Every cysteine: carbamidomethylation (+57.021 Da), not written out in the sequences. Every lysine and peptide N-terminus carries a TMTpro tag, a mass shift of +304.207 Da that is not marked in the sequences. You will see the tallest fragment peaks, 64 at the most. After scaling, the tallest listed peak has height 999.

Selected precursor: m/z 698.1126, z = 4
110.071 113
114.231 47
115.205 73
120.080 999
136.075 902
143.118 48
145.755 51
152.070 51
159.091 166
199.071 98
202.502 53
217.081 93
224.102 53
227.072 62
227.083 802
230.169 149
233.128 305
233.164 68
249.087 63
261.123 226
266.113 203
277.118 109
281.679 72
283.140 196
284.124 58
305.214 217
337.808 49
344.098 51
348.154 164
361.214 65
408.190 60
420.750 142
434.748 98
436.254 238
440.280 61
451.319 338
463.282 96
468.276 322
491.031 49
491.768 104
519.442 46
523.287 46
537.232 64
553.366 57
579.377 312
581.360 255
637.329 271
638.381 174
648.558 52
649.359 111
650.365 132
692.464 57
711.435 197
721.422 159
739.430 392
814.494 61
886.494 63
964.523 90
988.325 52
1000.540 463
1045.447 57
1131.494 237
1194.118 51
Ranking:
  MSNYDTDLFVPYFEAIQK	90%
Modifications: only the fixed ones
Formula: C117[13C]14H195N23[15N]4O37S
Monoisotopic mass: 2788.4279 Da
Bonds covered: 8 of 17
Species: Rattus norvegicus
Stretches of unproven order: Y4-D7, L8-V10, P11-A15
Annotation:
110.071 113 unknown
114.231 47 unknown
115.205 73 unknown
120.080 999 Imm-F
136.075 902 Imm-Y
143.118 48 unknown
145.755 51 unknown
152.070 51 unknown
159.091 166 unknown
199.071 98 unknown
202.502 53 unknown
217.081 93 unknown
224.102 53 unknown
227.072 62 unknown
227.083 802 unknown
230.169 149 unknown
233.128 305 unknown
233.164 68 unknown
249.087 63 unknown
261.123 226 unknown
266.113 203 unknown
277.118 109 unknown
281.679 72 y2-NH3++
283.140 196 unknown
284.124 58 unknown
305.214 217 intact tag
337.808 49 unknown
344.098 51 unknown
348.154 164 int. FEA
361.214 65 unknown
408.190 60 int. PYF
420.750 142 unknown
434.748 98 unknown
436.254 238 b1
440.280 61 unknown
451.319 338 y1
463.282 96 unknown
468.276 322 unknown
491.031 49 unknown
491.768 104 unknown
519.442 46 unknown
523.287 46 b2
537.232 64 int. PYFE
553.366 57 unknown
579.377 312 y2
581.360 255 unknown
637.329 271 b3
638.381 174 unknown
648.558 52 unknown
649.359 111 unknown
650.365 132 y8++
692.464 57 y3
711.435 197 unknown
721.422 159 unknown
739.430 392 unknown
814.494 61 unknown
886.494 63 unknown
964.523 90 unknown
988.325 52 unknown
1000.540 463 unknown
1045.447 57 unknown
1131.494 237 b7
1194.118 51 unknown

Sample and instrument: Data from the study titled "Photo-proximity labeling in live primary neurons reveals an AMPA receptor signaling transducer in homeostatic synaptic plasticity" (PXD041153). The sample was taken from Rattus norvegicus. Recorded for this sample: material: primary neurons. Protease used: trypsin. Tandem mass spectra were obtained on Orbitrap Exploris 480. Fragment peaks have been charge-reduced to 1+ wherever their charge could be determined.